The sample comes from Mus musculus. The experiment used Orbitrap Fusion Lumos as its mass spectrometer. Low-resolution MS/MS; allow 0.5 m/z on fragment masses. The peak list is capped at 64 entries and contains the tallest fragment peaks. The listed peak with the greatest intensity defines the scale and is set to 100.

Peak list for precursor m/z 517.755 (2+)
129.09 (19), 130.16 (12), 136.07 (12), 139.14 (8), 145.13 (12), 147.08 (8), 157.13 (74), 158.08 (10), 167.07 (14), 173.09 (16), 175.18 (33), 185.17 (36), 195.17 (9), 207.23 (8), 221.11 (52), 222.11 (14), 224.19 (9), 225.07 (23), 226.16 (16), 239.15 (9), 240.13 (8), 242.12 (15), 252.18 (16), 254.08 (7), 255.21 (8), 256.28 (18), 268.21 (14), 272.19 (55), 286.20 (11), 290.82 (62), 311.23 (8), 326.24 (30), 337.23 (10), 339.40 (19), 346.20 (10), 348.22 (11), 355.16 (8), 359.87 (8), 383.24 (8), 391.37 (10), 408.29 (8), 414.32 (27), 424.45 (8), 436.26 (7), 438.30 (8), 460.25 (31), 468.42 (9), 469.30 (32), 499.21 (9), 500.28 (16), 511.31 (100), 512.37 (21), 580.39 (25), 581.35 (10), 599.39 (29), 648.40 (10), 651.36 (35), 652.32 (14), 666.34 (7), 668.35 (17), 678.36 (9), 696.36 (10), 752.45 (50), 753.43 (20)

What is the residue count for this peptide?
Length: 10 residues.

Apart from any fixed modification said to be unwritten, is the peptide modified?
Yes; phosphorylation on S5.

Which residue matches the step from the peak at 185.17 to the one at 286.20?
The residue mass of threonine (T) is 101.05, which matches the gap of 101.03.

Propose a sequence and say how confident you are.
- ALTAS(ph)PPAAR 0.99

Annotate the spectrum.
157.13 [a2] | 167.07 [b2-H2O] | 175.18 [y1] | 185.17 [b2] | 256.28 [y5^2] | 268.21 [b3-H2O] | 286.20 [b3] | 290.82 [y6-H3PO4^2] | 414.32 [y4] | 511.31 [y5] | 512.37 [y5+i] | 580.39 [y6-H3PO4] | 581.35 [y6-H3PO4+i] | 651.36 [y7-H3PO4] | 652.32 [y7-H3PO4+i] | 678.36 [y6] | 752.45 [y8-H3PO4] | 753.43 [y8-H3PO4+i]

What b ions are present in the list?
b2 and b3.

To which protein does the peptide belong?
SH3 and multiple ankyrin repeat domains protein 1 (Shank1, D3YZU1), residues 1438 to 1447.

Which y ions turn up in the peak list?
y1, y4, y5 and y6.